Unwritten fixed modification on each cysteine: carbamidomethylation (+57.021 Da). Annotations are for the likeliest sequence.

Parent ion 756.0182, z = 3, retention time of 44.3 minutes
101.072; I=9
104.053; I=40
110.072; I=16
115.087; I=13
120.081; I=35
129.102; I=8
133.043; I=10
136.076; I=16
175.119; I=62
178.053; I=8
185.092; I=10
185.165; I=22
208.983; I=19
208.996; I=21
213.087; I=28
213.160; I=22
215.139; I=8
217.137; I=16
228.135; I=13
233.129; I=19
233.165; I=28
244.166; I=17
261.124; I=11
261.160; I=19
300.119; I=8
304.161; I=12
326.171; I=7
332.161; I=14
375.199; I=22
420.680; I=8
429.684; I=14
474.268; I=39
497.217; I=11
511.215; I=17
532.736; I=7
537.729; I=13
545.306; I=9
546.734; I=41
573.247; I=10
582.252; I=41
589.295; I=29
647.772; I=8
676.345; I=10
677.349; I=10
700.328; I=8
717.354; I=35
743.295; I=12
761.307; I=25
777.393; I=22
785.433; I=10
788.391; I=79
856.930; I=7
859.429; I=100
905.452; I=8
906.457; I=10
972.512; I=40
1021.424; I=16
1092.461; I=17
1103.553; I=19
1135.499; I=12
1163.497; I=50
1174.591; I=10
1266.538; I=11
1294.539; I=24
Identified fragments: y1 +R at 175.119, y2 +E at 304.161, y3 +A at 375.199, y4 +V at 474.268, y5 +D at 589.295, y6 +Q at 717.354, y7 +A at 788.391, y8 +A at 859.429, y9 +L at 972.512, y10 +M at 1103.553, y11 +A at 1174.591, b7 at 761.307, b8++ +P at 429.684, b9 +Y at 1021.424, b9++ at 511.215, b10 +A at 1092.461, b10++ at 546.734, b11 +A at 1163.497, b11++ at 582.252, b12 +M at 1294.539, b12++ at 647.772, y6-NH3 at 700.328, b7-H2O at 743.295, b8-H2O++ at 420.680, b10-H2O++ at 537.729, b11-H2O++ at 573.247, a11 at 1135.499, a12 at 1266.538, int(SP) at 185.092, int(PY-CO) at 233.129, int(PY) at 261.124, int(PYA) at 332.161, imm(Q) at 101.072, imm(M) at 104.053, imm(Y) at 136.076
Match: ADRDESSPYAAMLAAQDVAER [high, 99%]
Modifications: none
Calculated monoisotopic mass: 2265.0332 Da
Share of listed intensity explained: 68%
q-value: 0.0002
Measured neutral mass: 2265.033 Da

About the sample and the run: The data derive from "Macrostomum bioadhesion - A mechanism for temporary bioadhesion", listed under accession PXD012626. The sample analysed here came from Macrostomum lignano. Sample conditions: strain: DV1; material: tail tissue; extract: deglycosylated. Digestion enzyme: trypsin. Spectra were recorded on Q Exactive using HCD fragmentation.